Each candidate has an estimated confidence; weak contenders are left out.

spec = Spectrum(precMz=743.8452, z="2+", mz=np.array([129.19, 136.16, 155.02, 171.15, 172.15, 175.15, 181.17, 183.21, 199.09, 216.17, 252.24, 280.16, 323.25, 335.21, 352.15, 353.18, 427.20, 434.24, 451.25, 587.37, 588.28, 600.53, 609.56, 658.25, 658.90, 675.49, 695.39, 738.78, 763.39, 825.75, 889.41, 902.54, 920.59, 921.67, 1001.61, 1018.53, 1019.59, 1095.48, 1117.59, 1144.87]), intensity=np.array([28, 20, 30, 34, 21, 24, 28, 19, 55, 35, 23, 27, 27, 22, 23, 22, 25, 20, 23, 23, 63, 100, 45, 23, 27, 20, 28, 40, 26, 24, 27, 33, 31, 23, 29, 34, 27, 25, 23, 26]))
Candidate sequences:
- GNPTVEVDLFTS(+79.97)K, probability 0.70
- GNPTVEVDLFT(+79.97)SK, probability 0.20
- GNPTVEVDLYT(+79.97)AK, probability 0.05
Taxon: Homo sapiens
Measured neutral mass: 1485.676 Da
Assignments under the best match: 129.19 [y1-H2O], 155.02 [b2-NH3], 216.17 [y2-H3PO4], 252.24 [b3-NH3], 352.15 [b4-H2O], 451.25 [b5-H2O], 609.56 [y11-H3PO4²⁺ or y10²⁺], 658.25 [y5-NH3 or y11²⁺], 675.49 [y5], 889.41 [y7], 920.59 [y8-H3PO4], 921.67 [y8-H3PO4 iso1], 1018.53 [y8], 1117.59 [y9]

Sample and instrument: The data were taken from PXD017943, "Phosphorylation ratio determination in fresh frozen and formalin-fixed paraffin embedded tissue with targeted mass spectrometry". Material from Homo sapiens was analysed. Experimental condition: material: fresh frozen brain tissue; clinical group: normal brain. Spectra were acquired on Orbitrap Fusion Lumos. Expect fragment mass errors of up to 0.5 m/z.